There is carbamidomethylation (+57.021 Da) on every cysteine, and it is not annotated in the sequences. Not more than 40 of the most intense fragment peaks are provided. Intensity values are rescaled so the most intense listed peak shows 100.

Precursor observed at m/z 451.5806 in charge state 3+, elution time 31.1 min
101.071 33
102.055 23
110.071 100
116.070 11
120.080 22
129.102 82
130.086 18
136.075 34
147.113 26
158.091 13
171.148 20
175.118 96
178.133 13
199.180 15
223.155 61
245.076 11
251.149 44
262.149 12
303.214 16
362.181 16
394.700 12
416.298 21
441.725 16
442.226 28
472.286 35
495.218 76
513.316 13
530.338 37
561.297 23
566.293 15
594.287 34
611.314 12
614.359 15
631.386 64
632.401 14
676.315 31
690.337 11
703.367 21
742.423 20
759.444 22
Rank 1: HIEDVQTNLKR
ID confidence: 99%
Elemental formula: C57H97N19O19 | Intensity explained: 62% | Bonds covered: 8 of 10 | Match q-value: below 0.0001 | Protein match: 3-oxoacyl-[acyl-carrier-protein] reductase (MEDL_16182, A0A8S3R377) | Species: Mytilus edulis | Observed mass: 1351.720 Da | Residues whose order the peaks leave open: H1-I2, E3-D4
Ion assignments: 101.07 [imm. Q]; 102.06 [imm. E]; 110.07 [imm. H]; 158.09 [y1-NH3]; 175.12 [y1]; 223.16 [a2]; 245.08 [int(ED)]; 251.15 [b2]; 303.21 [y2]; 362.18 [b3-H2O]; 416.30 [y3]; 495.22 [b4]; 513.32 [y4-NH3]; 530.34 [y4]; 566.29 [a5]; 594.29 [b5]; 614.36 [y5-NH3]; 631.39 [y5]; 742.42 [y6-NH3]; 759.44 [y6]

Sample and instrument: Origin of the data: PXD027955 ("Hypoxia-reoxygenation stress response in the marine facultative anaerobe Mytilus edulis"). Organism: Mytilus edulis. The sample: material: digestive gland mitochondria; extract: phosphoprotein enrichment; treatment: hypoxia-reoxygenation (10 min anoxia, 15 min reoxygenation). Enzyme: trypsin. The mass spectrometer used for acquisition was Q Exactive.